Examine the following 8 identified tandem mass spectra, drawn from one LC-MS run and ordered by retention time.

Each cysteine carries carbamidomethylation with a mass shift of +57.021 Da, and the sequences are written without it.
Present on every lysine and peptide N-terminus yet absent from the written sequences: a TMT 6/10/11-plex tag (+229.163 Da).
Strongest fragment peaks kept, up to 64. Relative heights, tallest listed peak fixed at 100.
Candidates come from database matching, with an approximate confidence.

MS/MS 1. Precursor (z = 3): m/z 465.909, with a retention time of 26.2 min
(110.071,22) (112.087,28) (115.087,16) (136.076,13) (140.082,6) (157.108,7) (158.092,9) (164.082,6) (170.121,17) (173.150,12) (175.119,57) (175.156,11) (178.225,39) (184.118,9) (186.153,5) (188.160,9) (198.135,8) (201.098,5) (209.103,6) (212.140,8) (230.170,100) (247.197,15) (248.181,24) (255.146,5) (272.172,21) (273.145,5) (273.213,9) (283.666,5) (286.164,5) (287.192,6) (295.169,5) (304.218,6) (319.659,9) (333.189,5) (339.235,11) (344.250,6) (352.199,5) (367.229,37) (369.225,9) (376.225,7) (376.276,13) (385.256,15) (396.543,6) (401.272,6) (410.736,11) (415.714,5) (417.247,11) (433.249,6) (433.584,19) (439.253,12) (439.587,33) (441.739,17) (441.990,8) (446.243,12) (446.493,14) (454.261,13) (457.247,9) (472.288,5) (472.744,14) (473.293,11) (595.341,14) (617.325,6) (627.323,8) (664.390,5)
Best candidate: HSYARS(ph)PIR - fairly high
Calculated monoisotopic mass: 1394.7023 Da
From protein: T-box transcription factor TBX20 (Tbx20, Q9ES03)
Assignments:
ion	m/z
immonium H	110.07
immonium R-NH3	112.09
immonium Y	136.08
y1-H2O	157.11
y1-NH3	158.09
y1	175.12
b1^2	184.12
cleaved tag	230.17
a1	339.24
b1	367.23
y3	385.26
precursor-H3PO4^3	433.25
b2	454.26
b6-H3PO4^2	457.25
b3	617.33

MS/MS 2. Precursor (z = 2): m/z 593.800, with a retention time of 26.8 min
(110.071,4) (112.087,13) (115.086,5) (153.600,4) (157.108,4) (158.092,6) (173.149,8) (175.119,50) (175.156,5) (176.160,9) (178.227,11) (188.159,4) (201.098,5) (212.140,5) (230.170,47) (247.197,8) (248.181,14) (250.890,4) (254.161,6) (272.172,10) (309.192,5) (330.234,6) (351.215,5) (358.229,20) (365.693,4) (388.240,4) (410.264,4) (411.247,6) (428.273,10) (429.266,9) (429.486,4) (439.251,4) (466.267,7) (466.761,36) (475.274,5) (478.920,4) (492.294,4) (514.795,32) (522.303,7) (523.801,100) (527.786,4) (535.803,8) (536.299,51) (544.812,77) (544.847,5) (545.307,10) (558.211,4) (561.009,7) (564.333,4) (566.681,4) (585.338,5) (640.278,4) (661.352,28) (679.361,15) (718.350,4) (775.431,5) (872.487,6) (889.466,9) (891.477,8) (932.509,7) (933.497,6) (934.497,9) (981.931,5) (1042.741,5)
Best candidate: QAYS(ph)PRR - fairly high
Calculated monoisotopic mass: 1185.5859 Da
From protein: Thyroid hormone receptor-associated protein 3 (Thrap3, Q569Z6)
Assignments:
ion	m/z
immonium R-NH3	112.09
y1-H2O	157.11
y1-NH3	158.09
y1	175.12
cleaved tag	230.17
a1	330.23
b1	358.23
y3-H2O	410.26
y3-NH3	411.25
y3	428.27
b2	429.27
precursor-H3PO4^2	544.81
a3	564.33
b4-H3PO4	661.35

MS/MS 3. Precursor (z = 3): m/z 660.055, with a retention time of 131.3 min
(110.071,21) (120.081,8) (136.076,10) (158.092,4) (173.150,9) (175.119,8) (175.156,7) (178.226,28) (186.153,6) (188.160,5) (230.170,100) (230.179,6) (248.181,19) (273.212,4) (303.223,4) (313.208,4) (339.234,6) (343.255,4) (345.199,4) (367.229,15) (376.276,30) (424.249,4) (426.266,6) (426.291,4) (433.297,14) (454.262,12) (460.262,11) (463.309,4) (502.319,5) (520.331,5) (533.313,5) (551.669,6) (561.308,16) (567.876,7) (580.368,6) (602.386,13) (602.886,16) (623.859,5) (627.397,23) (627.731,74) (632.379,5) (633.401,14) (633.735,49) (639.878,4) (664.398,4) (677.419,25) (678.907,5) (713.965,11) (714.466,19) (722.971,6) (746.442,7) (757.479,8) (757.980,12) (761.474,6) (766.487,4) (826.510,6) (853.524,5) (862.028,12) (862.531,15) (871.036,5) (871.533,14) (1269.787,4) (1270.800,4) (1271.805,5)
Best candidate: HSPLLKS(ph)PFGK - high
Calculated monoisotopic mass: 1977.1421 Da
From protein: Kinesin-like protein KIF20A (Kif20a, P97329)
Assignments:
ion	m/z
immonium H	110.07
immonium F	120.08
cleaved tag	230.17
a1	339.23
b1	367.23
y1	376.28
a2	426.27
y2	433.30
b2	454.26
b6^2	567.88
y3	580.37
b7-H3PO4^2	602.39
b7-H3PO4^2 13C	602.89
precursor-H3PO4^3	627.40
b4	664.40
y4	677.42
y9-H3PO4^2	713.97
y9-H3PO4^2 13C	714.47
y5-H3PO4	746.44
y10-H3PO4^2	757.48
y10-H3PO4^2 13C	757.98

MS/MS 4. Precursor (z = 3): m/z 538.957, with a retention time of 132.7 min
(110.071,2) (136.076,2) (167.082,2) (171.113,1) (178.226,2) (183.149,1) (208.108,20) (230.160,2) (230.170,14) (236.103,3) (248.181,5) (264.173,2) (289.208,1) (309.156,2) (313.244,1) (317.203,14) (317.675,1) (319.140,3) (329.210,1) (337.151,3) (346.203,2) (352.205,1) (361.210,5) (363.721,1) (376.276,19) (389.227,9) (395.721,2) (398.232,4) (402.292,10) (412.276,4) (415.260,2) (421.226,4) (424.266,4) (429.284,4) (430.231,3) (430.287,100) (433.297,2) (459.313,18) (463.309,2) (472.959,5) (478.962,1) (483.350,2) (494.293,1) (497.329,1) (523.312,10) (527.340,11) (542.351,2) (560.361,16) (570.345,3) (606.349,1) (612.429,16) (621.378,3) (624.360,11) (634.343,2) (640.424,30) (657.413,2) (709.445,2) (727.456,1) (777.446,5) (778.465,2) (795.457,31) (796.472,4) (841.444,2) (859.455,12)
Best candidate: SLPLSS(ph)PTM(ox)K - high
Calculated monoisotopic mass: 1613.8505 Da
From protein: Ankyrin repeat and KH domain containing 1 (Ankhd1, E9PUR0)
Assignments:
ion	m/z
cleaved tag	230.17
a1	289.21
b1	317.20
y4-CH4SO^2	329.21
y4-H2O^2	352.21
y4^2	361.21
y1	376.28
y5-H3PO4^2	395.72
a2	402.29
b2-H2O	412.28
b2	430.29
y2-CH4SO	459.31
y2	523.31
b3	527.34
y3-CH4SO	560.36
y3-H2O	606.35
a4	612.43
y3	624.36
b4	640.42
y4-CH4SO	657.41
b5-H2O	709.45
b5	727.46
b6-H3PO4	796.47

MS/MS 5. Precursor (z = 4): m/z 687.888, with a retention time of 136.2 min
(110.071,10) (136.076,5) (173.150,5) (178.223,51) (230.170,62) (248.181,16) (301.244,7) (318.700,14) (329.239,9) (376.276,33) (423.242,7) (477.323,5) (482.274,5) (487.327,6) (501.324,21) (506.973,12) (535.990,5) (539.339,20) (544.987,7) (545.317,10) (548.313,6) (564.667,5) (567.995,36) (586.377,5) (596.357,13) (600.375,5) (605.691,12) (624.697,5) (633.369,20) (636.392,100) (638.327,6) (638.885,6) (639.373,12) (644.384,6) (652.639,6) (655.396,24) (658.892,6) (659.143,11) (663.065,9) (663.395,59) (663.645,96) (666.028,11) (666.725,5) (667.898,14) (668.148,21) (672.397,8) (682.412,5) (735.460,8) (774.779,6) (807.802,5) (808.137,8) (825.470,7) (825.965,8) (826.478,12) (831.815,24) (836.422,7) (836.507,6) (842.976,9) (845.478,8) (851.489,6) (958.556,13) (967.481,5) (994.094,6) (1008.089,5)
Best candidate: VSEVKPTYRNS(ph)ITVPYK - fairly high; else VSEVKPT(ph)YRNSITVPYK - very low
Calculated monoisotopic mass: 2747.5232 Da
From protein: Transcriptional activator protein Pur-alpha (Pura, P42669)
Assignments under the best match:
ion	m/z
immonium Y	136.08
cleaved tag	230.17
a1	301.24
y3^2	318.70
b1	329.24
y1	376.28
b5^2	501.32
b9^3	506.97
y2	539.34
b10^3	544.99
b3	545.32
internal EVK	586.38
b7^2	600.38
y3	636.39
b4	644.38
precursor-H3PO4^4	663.40
precursor-H3PO4^4 13C	663.65
y4	735.46
y12-H3PO4^2	825.47
y12-H3PO4^2 13C	825.97
y5	836.51
b11-H3PO4^2	851.49
b13-H3PO4^2	958.56
b14-H3PO4^2	1008.09

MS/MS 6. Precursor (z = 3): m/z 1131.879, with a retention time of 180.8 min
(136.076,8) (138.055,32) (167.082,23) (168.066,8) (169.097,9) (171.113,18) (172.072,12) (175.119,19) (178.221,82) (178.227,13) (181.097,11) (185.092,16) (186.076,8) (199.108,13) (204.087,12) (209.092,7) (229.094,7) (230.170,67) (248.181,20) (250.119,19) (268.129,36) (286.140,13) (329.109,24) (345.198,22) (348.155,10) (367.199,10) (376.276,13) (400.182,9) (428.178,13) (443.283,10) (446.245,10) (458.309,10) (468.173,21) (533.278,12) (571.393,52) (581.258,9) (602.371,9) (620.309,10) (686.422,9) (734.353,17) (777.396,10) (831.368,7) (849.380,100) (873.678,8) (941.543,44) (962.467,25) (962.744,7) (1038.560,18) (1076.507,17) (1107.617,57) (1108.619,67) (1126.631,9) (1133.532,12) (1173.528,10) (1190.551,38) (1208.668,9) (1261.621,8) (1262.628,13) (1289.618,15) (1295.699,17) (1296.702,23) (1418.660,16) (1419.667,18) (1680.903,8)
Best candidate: DTSSNDINGGVEPTPSTVSTPS(ph)PSADLLGLR - high
Calculated monoisotopic mass: 3392.6187 Da
From protein: AP-2 complex subunit alpha-1 (Ap2a1, P17426)
Assignments:
ion	m/z
internal PS-H2O	167.08
internal LG	171.11
internal NG	172.07
y1	175.12
internal PT-H2O	181.10
internal PS	185.09
internal PT	199.11
internal NGG	229.09
cleaved tag	230.17
internal GVE-H2O	268.13
internal GVE	286.14
b1	345.20
internal DING	400.18
b2	446.25
y4	458.31
b3	533.28
y5	571.39
b4	620.31
y6	686.42
b5	734.35
b6-H2O	831.37
b6	849.38
y9	941.54
b7	962.47
b8	1076.51
y11-H3PO4	1107.62
y11-H3PO4 13C	1108.62
b9	1133.53
b10-NH3	1173.53
b10	1190.55
y12-H3PO4	1208.67
a11	1261.62
a11 13C	1262.63
b11	1289.62
y13-H3PO4	1295.70
y13-H3PO4 13C	1296.70
b12	1418.66
b12 13C	1419.67

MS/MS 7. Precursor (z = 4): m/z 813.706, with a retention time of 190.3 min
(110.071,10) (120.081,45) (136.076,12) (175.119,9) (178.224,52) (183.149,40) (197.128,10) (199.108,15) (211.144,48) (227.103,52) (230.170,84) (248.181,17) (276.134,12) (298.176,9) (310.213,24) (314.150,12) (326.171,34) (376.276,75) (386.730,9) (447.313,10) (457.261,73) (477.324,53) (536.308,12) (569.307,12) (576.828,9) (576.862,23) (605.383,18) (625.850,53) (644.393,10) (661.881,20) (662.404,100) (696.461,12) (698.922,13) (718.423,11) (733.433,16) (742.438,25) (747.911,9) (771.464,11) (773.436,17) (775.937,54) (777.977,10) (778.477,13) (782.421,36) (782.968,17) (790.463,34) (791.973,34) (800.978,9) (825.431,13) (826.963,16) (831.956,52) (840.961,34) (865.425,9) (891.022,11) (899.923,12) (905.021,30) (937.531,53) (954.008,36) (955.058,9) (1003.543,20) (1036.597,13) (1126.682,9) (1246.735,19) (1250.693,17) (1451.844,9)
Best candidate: TGS(ph)PGAKIPFSVPEVPLVFQGQTK - fairly high; else T(ph)GSPGAKIPFSVPEVPLVFQGQTK - very low
Calculated monoisotopic mass: 3250.7975 Da
From protein: Interferon-induced 35 kDa protein homolog (Ifi35, Q9D8C4)
Assignments under the best match:
ion	m/z
immonium F	120.08
internal IP-CO	183.15
internal VP	197.13
internal PE-CO	199.11
internal IP	211.14
internal PE	227.10
cleaved tag	230.17
internal FQ	276.13
internal VPL	310.21
internal VPE	326.17
y1	376.28
y5-H2O^2	386.73
b3-H3PO4	457.26
y2	477.32
internal PEVPL	536.31
b7^2	569.31
b8-H3PO4^2	576.86
y3	605.38
b8^2	625.85
y4-H2O	644.39
y4	662.40
internal PGAKI	696.46
b10-H3PO4^2	698.92
b11-H3PO4^2	742.44
b10^2	747.91
y5-NH3	773.44
b11-H2O^2	782.42
y5	790.46
b12-H3PO4^2	791.97
b12-H2O^2	831.96
b12^2	840.96
b14-H3PO4^2	905.02
y6	937.53
b14^2	954.01
b15^2	1003.54
y7	1036.60
y9	1246.74
b8	1250.69

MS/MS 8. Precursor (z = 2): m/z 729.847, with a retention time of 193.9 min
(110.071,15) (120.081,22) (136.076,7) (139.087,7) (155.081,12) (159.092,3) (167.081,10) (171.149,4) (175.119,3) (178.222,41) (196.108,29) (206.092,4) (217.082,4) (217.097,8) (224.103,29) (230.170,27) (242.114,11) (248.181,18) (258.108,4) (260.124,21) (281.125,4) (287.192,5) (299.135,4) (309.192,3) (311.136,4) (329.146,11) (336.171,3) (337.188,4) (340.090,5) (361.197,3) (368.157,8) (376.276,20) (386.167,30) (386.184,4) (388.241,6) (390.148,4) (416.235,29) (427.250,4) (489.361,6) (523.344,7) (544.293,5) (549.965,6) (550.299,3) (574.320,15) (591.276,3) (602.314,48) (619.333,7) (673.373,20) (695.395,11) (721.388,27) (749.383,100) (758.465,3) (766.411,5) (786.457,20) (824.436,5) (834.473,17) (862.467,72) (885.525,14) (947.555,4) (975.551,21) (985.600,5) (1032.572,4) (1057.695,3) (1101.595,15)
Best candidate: GEWFLLGS(ph)PGS - high
Calculated monoisotopic mass: 1457.6795 Da
From protein: MMS19 nucleotide excision repair protein homolog (Mms19, Q9D071)
Assignments:
ion	m/z
immonium F	120.08
internal PG	155.08
immonium W	159.09
cleaved tag	230.17
y3-H2O	242.11
y3	260.12
b1	287.19
y4-H3PO4	329.15
y5-H3PO4	386.17
a2	388.24
b2	416.24
a3	574.32
b3	602.31
a4	721.39
b4	749.38
a5	834.47
b5	862.47
a6	947.56
b6	975.55
b7	1032.57
b8-H3PO4	1101.60

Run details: The specimen is from Mus musculus. Sample details: strain: mouse embryonic fibroblasts; material: cells; medium: 25 mM glucose medium; extract: Fe-NTA phosphopeptide enrichment; mixed genotypes: IRE1 knockout and IRE1 knockout with IRE1-HA re-expression. The proteins underwent trypsin digestion. Mass spectrometer Orbitrap Fusion Lumos, fragmentation HCD.